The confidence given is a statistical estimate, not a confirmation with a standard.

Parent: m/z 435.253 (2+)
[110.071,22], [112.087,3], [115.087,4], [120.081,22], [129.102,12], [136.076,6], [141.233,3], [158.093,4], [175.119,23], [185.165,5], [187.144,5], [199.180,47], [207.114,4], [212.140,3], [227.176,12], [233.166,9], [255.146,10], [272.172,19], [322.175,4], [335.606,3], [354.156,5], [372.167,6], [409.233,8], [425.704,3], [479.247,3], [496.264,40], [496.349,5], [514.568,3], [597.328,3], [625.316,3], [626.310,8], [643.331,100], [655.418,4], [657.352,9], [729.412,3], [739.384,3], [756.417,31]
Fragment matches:
175.119  y1 +R
272.172  y2 +P
409.233  y3 +H
496.264  y4 +S
643.331  y5 +F
756.417  y6 +L
227.176  b2 +IL
158.093  y1-NH3
255.146  y2-NH3
625.316  y5-H2O
626.310  y5-NH3
739.384  y6-NH3
199.180  a2
354.156  FSH-H2O internal
372.167  FSH internal
110.071  imm H
112.087  imm R-NH3
120.081  imm F
Match: ILFSHPR (99%)
Modified residues: none; Chemical formula: C41H64N12O9; Monoisotopic mass: 868.4919 Da; Protein match: Peroxiredoxin-6 (PRDX6, P30041); Species: Homo sapiens; Specificity: one end was not made by the enzyme

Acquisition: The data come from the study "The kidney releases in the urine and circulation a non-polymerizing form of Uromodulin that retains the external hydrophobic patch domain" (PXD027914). The specimen is from Homo sapiens. Recorded for this sample: material: urine; method: Orbitrap Exploris 480, FAIMS 3 compensation voltages, 180 min gradient. The protein sample was treated with trypsin for digestion. Fragmentation used: HCD.